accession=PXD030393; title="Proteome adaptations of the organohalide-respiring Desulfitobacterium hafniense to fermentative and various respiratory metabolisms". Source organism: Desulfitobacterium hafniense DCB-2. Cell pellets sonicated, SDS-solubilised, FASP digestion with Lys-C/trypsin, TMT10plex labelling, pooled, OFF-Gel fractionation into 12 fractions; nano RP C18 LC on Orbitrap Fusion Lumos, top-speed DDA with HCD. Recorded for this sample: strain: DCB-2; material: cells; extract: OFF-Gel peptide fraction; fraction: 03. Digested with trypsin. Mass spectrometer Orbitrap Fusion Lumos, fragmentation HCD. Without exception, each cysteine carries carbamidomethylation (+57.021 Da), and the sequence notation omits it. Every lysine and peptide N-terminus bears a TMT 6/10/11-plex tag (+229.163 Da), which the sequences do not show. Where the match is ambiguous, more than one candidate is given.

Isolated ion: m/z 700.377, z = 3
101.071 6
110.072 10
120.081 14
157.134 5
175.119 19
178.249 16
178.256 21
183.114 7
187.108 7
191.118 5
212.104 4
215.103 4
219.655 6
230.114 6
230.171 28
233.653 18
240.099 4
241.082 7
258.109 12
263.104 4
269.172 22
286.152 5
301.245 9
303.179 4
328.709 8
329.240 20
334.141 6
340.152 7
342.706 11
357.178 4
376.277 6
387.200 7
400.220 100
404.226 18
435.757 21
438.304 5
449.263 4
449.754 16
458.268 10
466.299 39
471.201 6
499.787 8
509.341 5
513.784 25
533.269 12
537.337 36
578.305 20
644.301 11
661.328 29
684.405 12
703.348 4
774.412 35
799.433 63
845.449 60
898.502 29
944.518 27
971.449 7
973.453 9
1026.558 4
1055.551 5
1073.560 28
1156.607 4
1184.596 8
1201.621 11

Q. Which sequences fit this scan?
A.
#1 VHAFDVQEVALQETQR (0.99)

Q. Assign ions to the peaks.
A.
m/z 175.119: y1
m/z 303.179: y2
m/z 404.226: y3
m/z 533.269: y4
m/z 661.328: y5
m/z 774.412: y6
m/z 845.449: y7
m/z 944.518: y8
m/z 1073.560: y9
m/z 1201.621: y10
m/z 329.240: b1
m/z 466.299: b2
m/z 233.653: b2^2
m/z 537.337: b3
m/z 269.172: b3^2
m/z 684.405: b4
m/z 342.706: b4^2
m/z 799.433: b5
m/z 400.220: b5^2
m/z 898.502: b6
m/z 449.754: b6^2
m/z 1026.558: b7
m/z 513.784: b7^2
m/z 578.305: b8^2
m/z 286.152: y2-NH3
m/z 387.200: y3-NH3
m/z 644.301: y5-NH3
m/z 1055.551: y9-H2O
m/z 1184.596: y10-NH3
m/z 301.245: a1
m/z 438.304: a2
m/z 509.341: a3
m/z 187.108: int. DV-CO
m/z 212.104: int. TQ-H2O
m/z 215.103: int. DV
m/z 230.114: int. TQ
m/z 240.099: int. QE-H2O
m/z 258.109: int. QE
m/z 263.104: int. FD
m/z 334.141: int. AFD
m/z 357.178: int. VQE
m/z 471.201: int. HAFD
m/z 101.071: Imm-Q
m/z 110.072: Imm-H
m/z 120.081: Imm-F
m/z 230.171: intact tag

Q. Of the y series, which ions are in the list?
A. y1, y2, y3, y4, y5, y6, y7, y8, y9 and y10.

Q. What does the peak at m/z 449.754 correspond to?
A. m/z 449.754 represents b6^2, namely the first 6 residues (VHAFDV), charge 2+.

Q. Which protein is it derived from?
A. Putative rRNA methylase (Dhaf_3485, B8FQ42), residues 50 to 65.

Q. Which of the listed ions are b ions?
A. b1, b2, b3, b4, b5, b6, b7 and b8.